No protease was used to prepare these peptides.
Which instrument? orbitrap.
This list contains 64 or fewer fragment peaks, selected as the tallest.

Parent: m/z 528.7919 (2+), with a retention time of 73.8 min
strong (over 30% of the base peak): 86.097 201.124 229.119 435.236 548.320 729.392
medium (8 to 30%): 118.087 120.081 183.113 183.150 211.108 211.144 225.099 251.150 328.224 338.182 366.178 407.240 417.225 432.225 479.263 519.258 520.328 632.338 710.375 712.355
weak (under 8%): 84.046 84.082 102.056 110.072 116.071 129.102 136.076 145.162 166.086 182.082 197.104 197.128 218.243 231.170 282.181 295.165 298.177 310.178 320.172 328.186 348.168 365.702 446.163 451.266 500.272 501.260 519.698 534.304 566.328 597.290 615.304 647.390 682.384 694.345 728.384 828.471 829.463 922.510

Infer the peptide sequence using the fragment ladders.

Converting the precursor at m/z 528.7919 (2+) to neutral mass gives 1055.569 Da.

Here is the y series, read from the C-terminus and starting from water plus a proton (19.018):
y1 182.082: +163.064 = Y
y2 295.165: +113.083 = L/I
y3 432.225: +137.060 = H
y4 519.258: +87.033 = S
y5 632.338: +113.080 = L/I
y6 729.392: +97.054 = P
y7 828.471: +99.079 = V
Final y -> MH+: 228.11 = tentatively D + L/I, or E + V, or M + P, or N + N, order unknown

From a start of one proton (1.007), the b ions read from the N-terminal end:
b2 229.119: +228.112 = tentatively D + L/I, or E + V, or M + P, order unknown
b3 328.186: +99.067 = V

Combined: <228.112>VPLSHLY. These steps give only the mass of each gap. Leu and Ile weigh the same, so both are written L.

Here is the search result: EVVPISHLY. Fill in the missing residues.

Gap 228.112 -> EV (228.111)
Total: 1055.565 Da calculated, 1055.569 Da from the precursor.

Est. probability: 99%
Fragment annotation:
- 182.082: y1
- 295.165: y2
- 432.225: y3
- 519.258: y4
- 632.338: y5
- 729.392: y6
- 828.471: y7
- 229.119: b2
- 328.186: b3
- 211.108: b2-H2O
- 310.178: b3-H2O
- 102.056: a1
- 201.124: a2
- 183.150: int. PI-CO
- 197.104: int. SH-CO
- 197.128: int. VP
- 211.144: int. PI
- 225.099: int. SH
- 251.150: int. HL
- 298.177: int. PIS
- 320.172: int. ISH-H2O
- 338.182: int. ISH
- 435.236: int. PISH
- 451.266: int. ISHL
- 548.320: int. PISHL
- 84.046: imm E-H2O
- 86.097: imm L/I
- 110.072: imm H
- 136.076: imm Y